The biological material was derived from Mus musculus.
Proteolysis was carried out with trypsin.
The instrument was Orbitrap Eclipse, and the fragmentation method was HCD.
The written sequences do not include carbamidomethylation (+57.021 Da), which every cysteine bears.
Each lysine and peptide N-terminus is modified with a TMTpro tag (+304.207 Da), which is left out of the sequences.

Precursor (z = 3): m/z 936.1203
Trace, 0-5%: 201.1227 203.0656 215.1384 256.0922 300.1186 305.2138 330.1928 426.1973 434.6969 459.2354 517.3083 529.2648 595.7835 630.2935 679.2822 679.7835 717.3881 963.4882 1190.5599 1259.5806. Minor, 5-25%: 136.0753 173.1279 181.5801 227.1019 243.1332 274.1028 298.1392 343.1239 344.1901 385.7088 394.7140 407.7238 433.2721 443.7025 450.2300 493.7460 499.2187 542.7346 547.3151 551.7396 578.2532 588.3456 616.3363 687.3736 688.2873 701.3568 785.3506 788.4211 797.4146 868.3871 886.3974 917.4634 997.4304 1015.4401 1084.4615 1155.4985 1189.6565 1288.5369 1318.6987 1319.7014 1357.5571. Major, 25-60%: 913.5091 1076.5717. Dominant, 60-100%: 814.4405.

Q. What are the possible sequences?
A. QNS[+79.9663]ATESADSIEIYVPEAQTRL [0.99]

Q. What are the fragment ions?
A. y4 (517.3083), y5 (588.3456), y6 (717.3881), y7 (814.4405), y7++ (407.7238), y8 (913.5091), y9 (1076.5717), y10 (1189.6565), y11 (1318.6987), b1 (433.2721), b2 (547.3151), b4 (785.3506), b5 (886.3974), b6 (1015.4401), b9 (1288.5369), y7-NH3 (797.4146), b3-H3PO4 (616.3363), b4-H3PO4 (687.3736), b5-H3PO4 (788.4211), b5-H2O (868.3871), b6-H3PO4 (917.4634), b6-H2O (997.4304), b7-H2O (1084.4615), b8-H2O (1155.4985), b9-H3PO4 (1190.5599), b10-H2O (1357.5571), internal SI-CO (173.1279), internal SI (201.1227), internal DS (203.0656), internal IE-CO (215.1384), internal PE (227.1019), internal IE (243.1332), internal SAD-H2O (256.0922), internal SAD (274.1028), internal PEA (298.1392), internal PEAQ (426.1973), immonium Y (136.0753), whole tag (305.2138), y11 isotope (1319.7014)

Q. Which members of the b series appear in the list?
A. b1, b2, b4, b5, b6 and b9.

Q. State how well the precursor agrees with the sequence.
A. m/z (calc) = 936.1204; error = -0.1 ppm.

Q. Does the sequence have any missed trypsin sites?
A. 1 skipped, after R21.

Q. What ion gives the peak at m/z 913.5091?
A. mz=913.5091; ion=y8; description=the last 8 residues (VPEAQTRL), charge 1+